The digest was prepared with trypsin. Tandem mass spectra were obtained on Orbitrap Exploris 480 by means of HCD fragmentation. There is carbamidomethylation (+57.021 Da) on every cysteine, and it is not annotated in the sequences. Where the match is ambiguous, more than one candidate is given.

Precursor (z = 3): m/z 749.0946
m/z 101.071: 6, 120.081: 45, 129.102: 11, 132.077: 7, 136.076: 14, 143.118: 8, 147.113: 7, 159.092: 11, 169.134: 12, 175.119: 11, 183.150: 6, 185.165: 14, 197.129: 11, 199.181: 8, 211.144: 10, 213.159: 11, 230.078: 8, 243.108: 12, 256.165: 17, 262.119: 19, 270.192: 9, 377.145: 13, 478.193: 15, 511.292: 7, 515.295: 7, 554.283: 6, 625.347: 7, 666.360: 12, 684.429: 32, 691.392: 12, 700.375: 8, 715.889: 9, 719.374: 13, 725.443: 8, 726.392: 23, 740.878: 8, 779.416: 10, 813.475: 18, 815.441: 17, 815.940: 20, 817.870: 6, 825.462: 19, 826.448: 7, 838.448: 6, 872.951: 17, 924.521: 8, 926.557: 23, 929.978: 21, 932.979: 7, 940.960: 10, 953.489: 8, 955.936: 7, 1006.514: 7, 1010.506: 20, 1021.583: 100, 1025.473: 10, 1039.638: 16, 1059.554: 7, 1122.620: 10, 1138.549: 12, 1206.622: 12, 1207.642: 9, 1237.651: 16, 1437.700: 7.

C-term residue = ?
Lysine, written K.

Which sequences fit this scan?
IVHGGQVFDGPVLLEPEVVLK
Posterior probability: 99%

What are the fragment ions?
mz,ion
101.07,imm(Q)
120.08,imm(F)
129.10,y1-18
147.11,y1
185.17,a2
213.16,b2
243.11,internal GGQ
554.28,b11^2
684.43,y6
691.39,b7
813.48,y7
838.45,b8
926.56,y8
953.49,b9
1010.51,b10
1039.64,y9
1206.62,b12
Another precursor seems to contribute: FNDTPVVTFGVFR, 2+, precursor 749.89. Ions: y1 175.12, b2 262.12, b3 377.15, b4 478.19, y5 625.35, y6 726.39, y7 825.46, y9 1021.58, y11 1237.65